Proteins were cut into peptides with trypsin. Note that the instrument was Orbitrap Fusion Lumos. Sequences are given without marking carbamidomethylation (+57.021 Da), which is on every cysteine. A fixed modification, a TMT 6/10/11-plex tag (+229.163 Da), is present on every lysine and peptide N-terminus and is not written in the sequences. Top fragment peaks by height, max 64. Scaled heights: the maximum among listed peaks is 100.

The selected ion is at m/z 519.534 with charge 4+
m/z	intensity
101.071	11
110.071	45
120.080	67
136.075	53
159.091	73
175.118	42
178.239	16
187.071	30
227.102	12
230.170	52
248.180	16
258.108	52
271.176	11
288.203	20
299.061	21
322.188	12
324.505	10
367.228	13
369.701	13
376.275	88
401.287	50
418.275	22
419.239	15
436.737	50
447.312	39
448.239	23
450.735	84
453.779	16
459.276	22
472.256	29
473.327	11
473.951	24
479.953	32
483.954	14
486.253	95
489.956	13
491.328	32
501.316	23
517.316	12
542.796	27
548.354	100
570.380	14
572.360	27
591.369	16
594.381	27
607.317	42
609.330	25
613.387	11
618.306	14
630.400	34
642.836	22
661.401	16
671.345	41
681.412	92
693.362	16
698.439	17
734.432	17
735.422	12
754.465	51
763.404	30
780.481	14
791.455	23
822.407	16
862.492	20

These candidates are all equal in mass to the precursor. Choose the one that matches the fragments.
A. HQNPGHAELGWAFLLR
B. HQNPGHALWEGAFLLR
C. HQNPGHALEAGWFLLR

C (HQNPGHALEAGWFLLR). Compare the matched b and y ions: 12 for A, 11 for B and 17 for C.

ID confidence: confident
Explained peaks: 101.071 = Q immonium, 110.071 = H immonium, 120.080 = F immonium, 159.091 = W immonium, 175.118 = y1, 230.170 = tag ion, 258.108 = EAG internal, 271.176 = y2-17, 288.203 = y2, 322.188 = HAL internal, 324.505 = b7^3, 367.228 = b1, 401.287 = y3, 450.735 = b6^2, 486.253 = b7^2, 542.796 = b8^2, 548.354 = y4, 607.317 = b9^2, 609.330 = b3, 642.836 = b10^2, 671.345 = b11^2, 734.432 = y5, 763.404 = b5, 791.455 = y6, 862.492 = y7